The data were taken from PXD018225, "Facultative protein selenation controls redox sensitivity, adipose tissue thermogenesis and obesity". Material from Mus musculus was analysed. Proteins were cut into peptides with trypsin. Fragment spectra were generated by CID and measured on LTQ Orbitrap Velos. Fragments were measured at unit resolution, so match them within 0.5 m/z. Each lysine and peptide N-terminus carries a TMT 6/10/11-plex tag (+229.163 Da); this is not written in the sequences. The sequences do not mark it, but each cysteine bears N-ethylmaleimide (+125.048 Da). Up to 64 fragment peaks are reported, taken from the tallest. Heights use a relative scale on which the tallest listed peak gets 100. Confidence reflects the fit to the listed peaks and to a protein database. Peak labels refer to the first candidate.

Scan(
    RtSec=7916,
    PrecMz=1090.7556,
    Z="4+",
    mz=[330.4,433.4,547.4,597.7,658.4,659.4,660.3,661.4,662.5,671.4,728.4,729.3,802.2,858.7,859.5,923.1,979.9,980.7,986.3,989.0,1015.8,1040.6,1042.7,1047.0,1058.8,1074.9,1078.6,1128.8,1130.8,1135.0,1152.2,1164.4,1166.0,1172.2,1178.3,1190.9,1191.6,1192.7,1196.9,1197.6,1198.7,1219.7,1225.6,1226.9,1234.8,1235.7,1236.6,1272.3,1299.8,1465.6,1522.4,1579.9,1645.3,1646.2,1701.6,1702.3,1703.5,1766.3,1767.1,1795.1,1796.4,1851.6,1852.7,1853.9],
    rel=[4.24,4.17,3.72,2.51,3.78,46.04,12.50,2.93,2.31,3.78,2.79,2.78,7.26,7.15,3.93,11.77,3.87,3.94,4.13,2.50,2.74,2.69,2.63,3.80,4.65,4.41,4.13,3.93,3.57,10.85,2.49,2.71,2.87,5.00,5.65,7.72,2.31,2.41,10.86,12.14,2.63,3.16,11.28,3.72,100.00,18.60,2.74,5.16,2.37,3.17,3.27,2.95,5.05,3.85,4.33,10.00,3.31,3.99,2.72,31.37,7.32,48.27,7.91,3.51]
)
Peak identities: 433.4 [y2 +GK] | 659.4 [y4 +PE] | 330.4 [y4++] | 1166.0 [y18++] | 547.4 [b8++] | 671.4 [b10++ +TF] | 728.4 [b11++ +N] | 923.1 [b14++ +FLE] | 1130.8 [b18++] | 1522.4 [b24++] | 1579.9 [b25++ +D] | 1645.3 [b26++ +M] | 1766.3 [b28++ +IE] | 1795.1 [b29++ +G] | 1851.6 [b30++ +I] | 1299.8 [y10-H2O] | 660.3 [y4 13C]
Putative peptide: RPPGDVLETFNFLENADDS(+79.97)DEEENDMIEGIPEGK
Probability correct: 0.80